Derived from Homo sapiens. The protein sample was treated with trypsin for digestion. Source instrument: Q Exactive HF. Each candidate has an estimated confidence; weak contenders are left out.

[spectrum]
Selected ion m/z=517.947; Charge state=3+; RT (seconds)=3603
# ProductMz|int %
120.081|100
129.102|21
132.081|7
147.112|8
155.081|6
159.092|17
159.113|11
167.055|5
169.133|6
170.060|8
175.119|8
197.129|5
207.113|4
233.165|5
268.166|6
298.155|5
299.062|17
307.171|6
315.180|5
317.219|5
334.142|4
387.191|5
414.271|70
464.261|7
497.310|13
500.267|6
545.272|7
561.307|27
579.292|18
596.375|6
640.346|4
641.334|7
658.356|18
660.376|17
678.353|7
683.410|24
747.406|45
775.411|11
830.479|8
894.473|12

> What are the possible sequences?
WKETLFSVM(+15.99)PGLK
Confidence: 0.99

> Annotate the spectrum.
147.112: y1
317.219: y3
159.113: y3^2
414.271: y4
561.307: y5
660.376: y6
747.406: y7
894.473: y8
315.180: b2
545.272: b4
658.356: b5
129.102: y1-18
497.310: y5-64
596.375: y6-64
683.410: y7-64
830.479: y8-64
298.155: b2-17
640.346: b5-18
641.334: b5-17
155.081: int(PG)
268.166: int(PGL)
334.142: int(SVM(+15.99))
120.081: F immonium
159.092: W immonium

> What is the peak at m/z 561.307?
The peak at m/z 561.307 is the ion y5, which here means the last 5 residues (MPGLK), charge 1+.